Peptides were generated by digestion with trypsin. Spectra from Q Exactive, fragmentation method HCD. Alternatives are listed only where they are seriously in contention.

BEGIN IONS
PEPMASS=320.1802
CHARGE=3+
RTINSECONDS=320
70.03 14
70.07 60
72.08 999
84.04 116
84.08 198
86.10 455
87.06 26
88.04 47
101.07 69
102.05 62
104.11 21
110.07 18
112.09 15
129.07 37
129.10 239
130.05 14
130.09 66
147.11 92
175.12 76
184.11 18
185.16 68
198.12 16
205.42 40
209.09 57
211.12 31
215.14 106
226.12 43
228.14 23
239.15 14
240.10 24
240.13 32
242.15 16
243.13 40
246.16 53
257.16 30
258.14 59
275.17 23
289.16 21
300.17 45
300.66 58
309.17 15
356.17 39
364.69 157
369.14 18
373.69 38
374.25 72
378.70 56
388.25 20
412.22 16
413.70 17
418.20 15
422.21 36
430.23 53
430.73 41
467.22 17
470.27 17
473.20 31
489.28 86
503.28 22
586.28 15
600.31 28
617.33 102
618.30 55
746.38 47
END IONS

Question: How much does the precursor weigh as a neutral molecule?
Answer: From (m/z − 1.00728) × 3 we get 957.519 Da.

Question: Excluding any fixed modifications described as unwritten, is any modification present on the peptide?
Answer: No modifications to list.

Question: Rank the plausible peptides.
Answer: VLEQDKAR - 0.99

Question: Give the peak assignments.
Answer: 175.12 y1+; 246.16 y2+; 374.25 y3+; 489.28 y4+; 617.33 y5+; 309.17 y5++; 746.38 y6+; 373.69 y6++; 430.23 y7++; 228.14 y2-H2O+; 600.31 y5-NH3+; 300.17 y5-H2O++; 300.66 y5-NH3++; 364.69 y6-H2O++; 185.16 a2+; 215.14 internal LE-CO; 243.13 internal LE; 72.08 imm(V); 84.04 imm(E-H2O); 84.08 imm(K-NH3); 86.10 imm(L/I); 88.04 imm(D); 101.07 imm(Q); 102.05 imm(E); 112.09 imm(R-NH3)

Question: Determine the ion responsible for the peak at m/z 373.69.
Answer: m/z 373.69, ion y6++, the last 6 residues (EQDKAR), charge 2+.